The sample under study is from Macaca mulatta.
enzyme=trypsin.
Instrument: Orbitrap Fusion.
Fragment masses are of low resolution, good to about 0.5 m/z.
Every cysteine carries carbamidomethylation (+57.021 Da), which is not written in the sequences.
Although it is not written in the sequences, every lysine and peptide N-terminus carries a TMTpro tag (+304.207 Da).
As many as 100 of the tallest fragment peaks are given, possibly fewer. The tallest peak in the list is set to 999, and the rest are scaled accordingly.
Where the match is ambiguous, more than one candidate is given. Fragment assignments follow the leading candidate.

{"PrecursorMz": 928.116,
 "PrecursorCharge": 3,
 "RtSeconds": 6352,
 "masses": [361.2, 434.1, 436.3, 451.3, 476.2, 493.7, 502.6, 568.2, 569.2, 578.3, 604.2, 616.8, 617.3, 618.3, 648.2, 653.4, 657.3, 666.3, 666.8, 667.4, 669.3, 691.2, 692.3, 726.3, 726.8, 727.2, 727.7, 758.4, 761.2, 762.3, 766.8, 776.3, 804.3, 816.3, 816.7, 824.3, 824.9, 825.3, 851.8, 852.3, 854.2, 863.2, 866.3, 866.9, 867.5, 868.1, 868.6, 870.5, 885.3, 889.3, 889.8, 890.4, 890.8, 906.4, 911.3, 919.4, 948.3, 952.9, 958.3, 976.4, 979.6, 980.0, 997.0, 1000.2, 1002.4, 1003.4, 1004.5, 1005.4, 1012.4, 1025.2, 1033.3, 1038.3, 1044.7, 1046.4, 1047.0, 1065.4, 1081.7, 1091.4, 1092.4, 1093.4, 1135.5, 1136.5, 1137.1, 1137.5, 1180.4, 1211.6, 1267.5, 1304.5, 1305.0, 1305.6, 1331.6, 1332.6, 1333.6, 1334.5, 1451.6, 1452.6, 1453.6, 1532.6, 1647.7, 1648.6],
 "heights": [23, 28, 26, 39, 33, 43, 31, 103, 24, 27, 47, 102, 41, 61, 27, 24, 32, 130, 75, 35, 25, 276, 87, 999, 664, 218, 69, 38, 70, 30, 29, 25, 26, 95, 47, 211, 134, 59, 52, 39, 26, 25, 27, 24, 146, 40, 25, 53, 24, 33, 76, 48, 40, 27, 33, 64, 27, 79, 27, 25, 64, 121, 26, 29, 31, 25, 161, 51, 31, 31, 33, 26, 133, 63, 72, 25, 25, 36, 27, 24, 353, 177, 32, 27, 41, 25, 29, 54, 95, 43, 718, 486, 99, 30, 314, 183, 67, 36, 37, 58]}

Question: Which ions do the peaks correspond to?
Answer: y12^2 726.3; b10 1331.6; b10 iso1 1332.6; b8 1135.5; y12 1451.6; y5 691.2; y14^2 824.3; y12 iso1 1452.6; b8 iso1 1136.5; b7 1004.5; b10^2 666.3; b8^2 568.2; b9^2 616.8; b21^2 1305.0; y5 iso1 692.3; y7 919.4; b7 iso1 1005.4; y4 604.2; y9 1180.4; y14 1647.7; y3 476.2; b4-H2O 657.3; y10 1267.5; b1 434.1; b3 578.3; b20^2 1211.6; y2 361.2

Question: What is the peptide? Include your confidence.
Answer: ESGPTLDMPVPSSFNDISQDWR [0.99]

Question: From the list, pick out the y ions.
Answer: y2, y3, y4, y5, y7, y9, y10, y12 and y14.

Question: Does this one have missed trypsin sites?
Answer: Missed cleavages: none.

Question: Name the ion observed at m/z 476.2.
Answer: m/z 476.2 = y3; the last 3 residues (DWR), charge 1+.

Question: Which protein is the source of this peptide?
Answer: Beta-glucuronidase (GUSB, H9YYQ3), residues 70 to 91.